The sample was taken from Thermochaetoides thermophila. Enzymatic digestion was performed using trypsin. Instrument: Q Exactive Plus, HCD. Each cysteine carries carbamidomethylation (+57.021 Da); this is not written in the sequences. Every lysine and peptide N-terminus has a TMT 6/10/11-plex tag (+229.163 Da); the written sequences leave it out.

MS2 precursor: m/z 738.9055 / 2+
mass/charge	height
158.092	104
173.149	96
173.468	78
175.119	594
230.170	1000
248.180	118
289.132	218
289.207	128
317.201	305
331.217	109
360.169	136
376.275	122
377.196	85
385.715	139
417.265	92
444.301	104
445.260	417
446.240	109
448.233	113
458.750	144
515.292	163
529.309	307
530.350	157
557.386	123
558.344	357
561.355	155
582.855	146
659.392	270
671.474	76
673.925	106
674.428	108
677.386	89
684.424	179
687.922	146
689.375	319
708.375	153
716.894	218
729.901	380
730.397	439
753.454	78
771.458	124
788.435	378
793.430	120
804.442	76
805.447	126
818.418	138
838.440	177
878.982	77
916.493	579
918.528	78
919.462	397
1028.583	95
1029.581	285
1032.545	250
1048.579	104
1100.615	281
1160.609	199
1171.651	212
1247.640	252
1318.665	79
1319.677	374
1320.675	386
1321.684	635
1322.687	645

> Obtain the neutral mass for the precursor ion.
M = (m/z − 1.00728) × 2 = 1475.796 Da.

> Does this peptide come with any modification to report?
No, none.

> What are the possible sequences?
SQITEQLAAMR
Assignment confidence: 0.99
Lower-ranked matches: none

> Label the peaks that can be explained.
  158.092 y1-NH3
  175.119 y1
  230.170 intact tag
  289.132 y2-NH3
  289.207 a1
  317.201 b1
  360.169 y3-NH3
  377.196 y3
  417.265 a2
  445.260 b2
  448.233 y4
  530.350 a3
  558.344 b3
  659.392 b4
  689.375 y6
  729.901 prec-H2O²⁺
  730.397 prec-NH3²⁺
  788.435 b5
  818.418 y7
  916.493 b6
  919.462 y8
  1029.581 b7
  1032.545 y9
  1100.615 b8
  1160.609 y10
  1171.651 b9
Probable co-eluting peptide: TDLFSPPNK [z=2] - y1 376.275, y4 684.424, y5 771.458, b5 793.430, y6 918.528